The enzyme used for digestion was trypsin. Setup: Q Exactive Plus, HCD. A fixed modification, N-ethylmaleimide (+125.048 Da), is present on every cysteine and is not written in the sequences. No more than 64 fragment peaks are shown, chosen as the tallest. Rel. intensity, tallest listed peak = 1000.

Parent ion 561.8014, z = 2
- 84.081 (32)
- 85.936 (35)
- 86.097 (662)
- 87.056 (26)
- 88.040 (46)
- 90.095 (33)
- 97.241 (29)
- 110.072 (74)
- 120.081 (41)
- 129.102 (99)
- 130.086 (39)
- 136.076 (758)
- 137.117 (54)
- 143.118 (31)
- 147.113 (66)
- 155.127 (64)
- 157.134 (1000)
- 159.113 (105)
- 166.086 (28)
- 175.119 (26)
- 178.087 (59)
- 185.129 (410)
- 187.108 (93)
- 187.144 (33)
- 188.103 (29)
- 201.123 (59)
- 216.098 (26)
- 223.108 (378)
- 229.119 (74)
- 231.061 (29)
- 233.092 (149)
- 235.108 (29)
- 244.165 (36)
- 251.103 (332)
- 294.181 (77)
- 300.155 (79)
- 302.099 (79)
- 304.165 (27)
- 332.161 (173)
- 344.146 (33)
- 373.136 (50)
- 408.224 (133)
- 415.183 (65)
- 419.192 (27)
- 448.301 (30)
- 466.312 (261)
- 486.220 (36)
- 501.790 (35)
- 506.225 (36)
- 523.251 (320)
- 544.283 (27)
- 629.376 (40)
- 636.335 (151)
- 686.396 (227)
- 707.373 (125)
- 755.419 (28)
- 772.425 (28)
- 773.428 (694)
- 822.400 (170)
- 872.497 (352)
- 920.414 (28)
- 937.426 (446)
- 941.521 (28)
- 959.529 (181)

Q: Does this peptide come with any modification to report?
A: Yes, it is modified: a heavy SILAC label on K10.

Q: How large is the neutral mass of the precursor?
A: It is 1121.588 Da, since (m/z − 1.00728) × 2 gives that value.

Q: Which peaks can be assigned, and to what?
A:
y1 +K(+8): 155.127
y4 +PTL: 466.312
y5 +Y: 629.376
y6 +G: 686.396
y7 +S: 773.428
y8 +V: 872.497
y9 +S: 959.529
b2 +YS: 251.103
y1-H2O: 137.117
y4-H2O: 448.301
y7-H2O: 755.419
y9-H2O: 941.521
b2-H2O: 233.092
b3-H2O: 332.161
b4-H2O: 419.192
a2: 223.108
int. SV-CO: 159.113
int. SV: 187.108
imm L/I: 86.097
imm Y: 136.076

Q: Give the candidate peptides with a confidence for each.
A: YSVSGYPTLK(+8) - 99%

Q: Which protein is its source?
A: Protein disulfide-isomerase (Q9TWZ1), residues 93 to 102; it is shared, with other genes numbering 1.

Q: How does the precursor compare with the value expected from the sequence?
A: m/z (calc) = 561.7997; error = +3.0 ppm.

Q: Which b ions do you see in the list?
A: b2.

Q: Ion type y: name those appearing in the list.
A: y1, y4, y5, y6, y7, y8 and y9.